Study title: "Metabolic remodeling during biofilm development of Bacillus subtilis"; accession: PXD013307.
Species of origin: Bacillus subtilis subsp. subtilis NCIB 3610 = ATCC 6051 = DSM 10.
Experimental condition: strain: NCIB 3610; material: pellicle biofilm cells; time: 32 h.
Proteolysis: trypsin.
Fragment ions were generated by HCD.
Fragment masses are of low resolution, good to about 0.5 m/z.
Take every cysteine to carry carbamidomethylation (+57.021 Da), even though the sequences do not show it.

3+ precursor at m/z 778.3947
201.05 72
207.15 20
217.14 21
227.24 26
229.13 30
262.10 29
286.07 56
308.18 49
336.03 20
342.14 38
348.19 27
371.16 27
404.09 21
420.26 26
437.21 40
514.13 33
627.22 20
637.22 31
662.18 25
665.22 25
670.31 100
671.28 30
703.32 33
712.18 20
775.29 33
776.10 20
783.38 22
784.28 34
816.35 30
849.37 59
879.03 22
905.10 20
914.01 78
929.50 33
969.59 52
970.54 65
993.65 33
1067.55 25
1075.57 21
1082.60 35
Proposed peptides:
- AEFCEFSGEGHISVLPVLVSR: 99%
Calculated mass: 2332.1522 Da
Intensity explained: 43%
Bonds covered: 10 of 20
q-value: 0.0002
Species: Bacillus subtilis
Precursor neutral mass: 2332.162 Da
Peak identities: 201.05 b2, 262.10 y2, 336.03 y6^2, 348.19 b3, 637.22 b5, 670.31 y6, 671.28 y6 M+1, 703.32 y13^2, 775.29 y15^2, 783.38 y7, 784.28 b6, 849.37 y16^2, 969.59 y9, 993.65 y18^2, 1082.60 y10